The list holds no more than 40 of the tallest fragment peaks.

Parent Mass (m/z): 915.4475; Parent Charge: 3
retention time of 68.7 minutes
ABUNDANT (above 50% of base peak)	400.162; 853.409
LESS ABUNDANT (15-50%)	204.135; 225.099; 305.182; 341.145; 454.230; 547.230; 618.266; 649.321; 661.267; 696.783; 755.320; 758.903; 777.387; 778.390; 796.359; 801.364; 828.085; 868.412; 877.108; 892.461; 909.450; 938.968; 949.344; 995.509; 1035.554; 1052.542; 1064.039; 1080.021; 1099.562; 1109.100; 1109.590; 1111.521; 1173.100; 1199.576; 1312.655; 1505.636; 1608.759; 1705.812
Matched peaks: b3 400.162, y21++ 1099.562, y20++ 1064.039, y18++ 938.968, y23+++ 828.085, y22++ 1173.100, parent-H2O+++ 909.450, b5 618.266, y3 305.182, b4 547.230, y19++ 995.509, y2 204.135, y14++ 758.903, y7 649.321, y24+++ 877.108, b6 755.320, b7 868.412
Peptide: DFHFAHISTGDLLRDEIQAGSETGK (fairly confident)
PTMs: none
Monoisotopic mass: 2743.3202 Da
Error: +0.2 ppm
Cleavages seen: 11 of 24
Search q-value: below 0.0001
Protein match: GTP:AMP phosphotransferase, mitochondrial (Esi_0091_0096, D7G8S6)
Protein positions: 59-83
Measured neutral mass: 2743.321 Da
Residues whose order the peaks leave open: S8-D11, L12-Q18, A19-E22, G24-K25

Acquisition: This sample is of Ectocarpus siliculosus origin. Digestion was done with trypsin. Setup: Q Exactive HF-X, HCD.